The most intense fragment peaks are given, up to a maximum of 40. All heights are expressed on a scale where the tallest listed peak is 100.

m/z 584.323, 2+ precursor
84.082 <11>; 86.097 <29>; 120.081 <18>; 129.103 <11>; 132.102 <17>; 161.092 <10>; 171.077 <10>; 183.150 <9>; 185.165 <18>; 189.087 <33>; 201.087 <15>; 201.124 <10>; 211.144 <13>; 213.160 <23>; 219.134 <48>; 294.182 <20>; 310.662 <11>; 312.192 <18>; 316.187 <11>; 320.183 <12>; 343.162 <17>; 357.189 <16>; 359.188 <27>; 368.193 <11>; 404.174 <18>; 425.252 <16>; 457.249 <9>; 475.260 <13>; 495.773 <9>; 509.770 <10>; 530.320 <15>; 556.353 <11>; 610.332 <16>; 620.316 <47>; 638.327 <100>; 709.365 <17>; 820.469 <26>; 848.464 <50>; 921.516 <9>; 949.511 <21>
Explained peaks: 638.327 b6 | 848.464 b8 | 219.134 y2 | 620.316 b6-H2O | 189.087 internal TS | 86.097 imm(L/I) | 359.188 b7-H2O^2 | 820.469 a8 | 949.511 b9 | 294.182 internal PLT-H2O | 312.192 internal PLT | 132.102 y1 | 610.332 a6 | 357.189 b3 | 530.320 y5 | 201.087 internal EA | 211.144 internal PL | 475.260 b9^2 | 320.183 y3 | 368.193 b7^2 | 310.662 b6-H2O^2 | 201.124 y2-H2O | 171.077 internal TS-H2O | 161.092 internal TS-CO | 509.770 b10-H2O^2 | 921.516 a9 | 183.150 internal PL-CO
Top hit: REAPPSPLTSL (firm, 99%)
Elemental formula: C51H86N14O17; Share of listed intensity explained: 76%; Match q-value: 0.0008; Organism: Homo sapiens; Observed mass: 1166.631 Da

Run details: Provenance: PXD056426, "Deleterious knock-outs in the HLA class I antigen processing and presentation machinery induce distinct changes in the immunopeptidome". The origin of the sample is Homo sapiens. Sample details: strain: HAP1; material: cultured cells; extract: HLA class I immunopeptides (W6/32 immunoprecipitation). The peptides were not produced by a protease digestion step. Precursors were fragmented using HCD; instrument: Q Exactive HF.